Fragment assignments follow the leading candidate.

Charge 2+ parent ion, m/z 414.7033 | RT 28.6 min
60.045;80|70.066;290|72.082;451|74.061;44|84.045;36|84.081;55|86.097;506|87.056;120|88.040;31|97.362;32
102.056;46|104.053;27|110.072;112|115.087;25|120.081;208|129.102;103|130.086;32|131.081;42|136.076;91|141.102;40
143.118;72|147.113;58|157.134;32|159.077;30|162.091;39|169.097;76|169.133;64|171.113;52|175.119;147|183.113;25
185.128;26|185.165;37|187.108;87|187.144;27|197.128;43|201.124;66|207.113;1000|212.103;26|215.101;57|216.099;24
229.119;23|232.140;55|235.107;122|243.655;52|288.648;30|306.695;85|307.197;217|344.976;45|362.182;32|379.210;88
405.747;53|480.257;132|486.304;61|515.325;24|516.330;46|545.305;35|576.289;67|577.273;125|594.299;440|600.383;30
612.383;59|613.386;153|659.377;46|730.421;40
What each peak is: y(1) +R (175.119) | y(2) +G (232.140) | y(3) +F (379.210) | y(4) +T (480.257) | y(5) +N (594.299) | b(2) +SF (235.107) | y(3)-NH3 (362.182) | y(5)-H2O (576.289) | y(5)-NH3 (577.273) | y(5)-H2O++ (288.648) | a(1) (60.045) | a(2) (207.113) | immonium T (74.061) | immonium N (87.056) | immonium F (120.081)
Peptide candidates:
#1 SFNTFGR, 99%
Mods: none
Elemental formula: C37H53N11O11
Matched intensity: 42%
Cleavages seen: 5 of 6
Protein match: Chorismate synthase (aroC, A1BA52)
Location: 2-8
Neutral mass: 827.392 Da

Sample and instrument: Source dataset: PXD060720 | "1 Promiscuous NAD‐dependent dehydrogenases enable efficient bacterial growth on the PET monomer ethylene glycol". The sample under study is from Paracoccus denitrificans SD1. Experimental condition: material: cells. The digest was prepared with trypsin. The spectra come from Orbitrap Exploris 480, and fragmentation was by HCD.